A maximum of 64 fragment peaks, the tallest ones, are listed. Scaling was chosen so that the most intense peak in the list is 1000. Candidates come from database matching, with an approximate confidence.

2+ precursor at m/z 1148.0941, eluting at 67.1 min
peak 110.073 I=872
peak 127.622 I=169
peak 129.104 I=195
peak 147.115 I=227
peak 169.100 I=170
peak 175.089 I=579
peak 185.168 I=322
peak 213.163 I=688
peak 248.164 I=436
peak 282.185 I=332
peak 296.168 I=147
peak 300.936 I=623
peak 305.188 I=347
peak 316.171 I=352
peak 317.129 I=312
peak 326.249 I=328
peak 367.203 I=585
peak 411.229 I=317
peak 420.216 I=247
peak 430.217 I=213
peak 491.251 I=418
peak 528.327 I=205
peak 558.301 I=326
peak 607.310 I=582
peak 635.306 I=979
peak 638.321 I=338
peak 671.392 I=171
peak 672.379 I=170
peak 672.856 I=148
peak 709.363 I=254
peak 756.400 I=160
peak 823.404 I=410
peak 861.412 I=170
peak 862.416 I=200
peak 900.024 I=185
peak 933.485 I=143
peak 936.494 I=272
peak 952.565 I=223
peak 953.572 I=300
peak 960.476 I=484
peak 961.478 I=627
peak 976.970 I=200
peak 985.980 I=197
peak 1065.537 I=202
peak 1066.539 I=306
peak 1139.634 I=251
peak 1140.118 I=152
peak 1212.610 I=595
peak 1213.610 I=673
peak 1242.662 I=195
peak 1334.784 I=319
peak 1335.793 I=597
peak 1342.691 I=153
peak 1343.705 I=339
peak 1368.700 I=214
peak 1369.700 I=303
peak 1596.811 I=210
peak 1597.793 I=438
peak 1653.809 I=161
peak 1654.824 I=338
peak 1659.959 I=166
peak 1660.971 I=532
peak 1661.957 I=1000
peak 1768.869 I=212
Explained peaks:
- y1 +K, 147.115
- y2 +T, 248.164
- y3 +G, 305.188
- y4 +D, 420.216
- y5 +A, 491.251
- y6 +F, 638.321
- y7 +A, 709.363
- y8 +N, 823.404
- y9 +L, 936.494
- y10 +E, 1065.537
- y11 +F, 1212.610
- y13 +GV, 1368.700
- b2 +LV, 213.163
- b3 +I, 326.249
- y1-18, 129.104
- y18-17^2, 976.970
- a2, 185.168
- y11+i, 1213.610
- y13+i, 1369.700
Rank 1: LVIWNGPM(+15.99)GVFELNAFADGTK
Confidence: 0.55
Alternative assignments: LVIW(+15.99)NGPMGVFELNAFADGTK (0.45)
Protein: Phosphoglycerate kinase (pgk, A0A1D2KJJ8)

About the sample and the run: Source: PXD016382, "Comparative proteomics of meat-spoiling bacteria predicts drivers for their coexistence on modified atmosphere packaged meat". Experimental condition: material: bacterial cells; medium: meat simulation medium; time: exponential growth phase. The digestion used trypsin. Instrument: Q Exactive HF-X; fragmentation: HCD.